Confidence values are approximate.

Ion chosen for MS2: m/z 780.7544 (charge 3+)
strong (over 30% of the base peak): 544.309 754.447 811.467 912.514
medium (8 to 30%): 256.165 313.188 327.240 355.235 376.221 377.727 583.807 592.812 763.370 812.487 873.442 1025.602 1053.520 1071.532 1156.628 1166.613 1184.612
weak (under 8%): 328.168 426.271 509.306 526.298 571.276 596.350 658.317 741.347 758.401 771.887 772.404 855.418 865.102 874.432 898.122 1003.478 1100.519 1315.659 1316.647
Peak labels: 376.221 [y3]; 544.309 [y5]; 754.447 [y7]; 377.727 [y7²⁺]; 811.467 [y8]; 912.514 [y9]; 1025.602 [y10]; 1156.628 [y11]; 256.165 [b3]; 355.235 [b4]; 426.271 [b5]; 758.401 [b9]; 873.442 [b10]; 1071.532 [b12]; 1184.612 [b13]; 1315.659 [b14]; 526.298 [y5-H2O]; 509.306 [b6-H2O]; 855.418 [b10-H2O]; 1053.520 [b12-H2O]; 1166.613 [b13-H2O]; 327.240 [a4]; 313.188 [internal AAVA]
ID: IAAVATSGSDPTIMLTGPIPATQK
Probability correct: 0.99
Other possibilities: none
Modifications: none; Elemental formula: C102H174N26O34S; Mass error: +0.3 ppm; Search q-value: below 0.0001; Neutral mass: 2339.241 Da

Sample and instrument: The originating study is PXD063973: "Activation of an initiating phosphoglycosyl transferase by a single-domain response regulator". The sample is from Myxococcus xanthus DK 1622. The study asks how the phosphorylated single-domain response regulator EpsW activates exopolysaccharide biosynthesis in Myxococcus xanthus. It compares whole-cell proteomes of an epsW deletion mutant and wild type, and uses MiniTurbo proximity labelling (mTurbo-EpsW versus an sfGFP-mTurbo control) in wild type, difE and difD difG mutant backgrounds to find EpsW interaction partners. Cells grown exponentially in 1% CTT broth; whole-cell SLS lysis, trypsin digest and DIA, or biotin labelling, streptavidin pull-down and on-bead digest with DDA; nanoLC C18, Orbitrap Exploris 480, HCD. Recorded for this sample: strain: DK1622 background; material: cells. The digesting enzyme was trypsin. These are HCD spectra acquired on Orbitrap Exploris 480.